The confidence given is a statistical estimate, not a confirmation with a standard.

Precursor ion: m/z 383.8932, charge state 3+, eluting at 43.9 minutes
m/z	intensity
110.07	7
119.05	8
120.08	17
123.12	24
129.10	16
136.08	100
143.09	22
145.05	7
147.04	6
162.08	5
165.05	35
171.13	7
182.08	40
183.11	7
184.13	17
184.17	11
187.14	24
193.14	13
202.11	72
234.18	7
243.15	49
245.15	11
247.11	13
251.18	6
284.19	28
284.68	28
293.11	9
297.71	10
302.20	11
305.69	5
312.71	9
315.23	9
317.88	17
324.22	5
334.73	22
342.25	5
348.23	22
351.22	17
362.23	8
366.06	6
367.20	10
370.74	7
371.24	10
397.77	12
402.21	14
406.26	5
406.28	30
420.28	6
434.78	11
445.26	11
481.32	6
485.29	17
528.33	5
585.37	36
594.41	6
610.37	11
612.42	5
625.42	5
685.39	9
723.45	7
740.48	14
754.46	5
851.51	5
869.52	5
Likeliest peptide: TLRKIQVEY, confident
Modified residues: none
Formula: C52H88N14O15
Theoretical neutral mass: 1148.6554 Da
Precursor mass error: +2.1 ppm
Matched intensity: 26%
Cleavages seen: 5 of 8
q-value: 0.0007
Protein match: Phosphatidylinositol 4-phosphate 3-kinase C2 domain-containing subunit alpha (PIK3C2A, O00443)
Organism: Homo sapiens
Observed mass: 1148.658 Da
Residues whose order the peaks leave open: T1-R3, K4-I5
Peak annotations: 136.08 -> imm(Y), 182.08 -> y1, 187.14 -> a2, 293.11 -> y2-H2O, 297.71 -> b5-H2O 2+, 362.23 -> b6-NH3 2+, 370.74 -> b6 2+, 371.24 -> b3, 420.28 -> b7 2+, 481.32 -> b4-H2O, 594.41 -> b5-H2O, 612.42 -> b5, 723.45 -> b6-NH3, 740.48 -> b6

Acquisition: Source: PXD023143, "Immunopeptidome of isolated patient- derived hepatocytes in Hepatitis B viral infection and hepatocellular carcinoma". The sample material stems from Homo sapiens. Sample conditions: extract: HLA-I bound peptides (immunoprecipitation). No protease was added before measurement. Fragmentation by HCD; spectra measured on Orbitrap Fusion Lumos.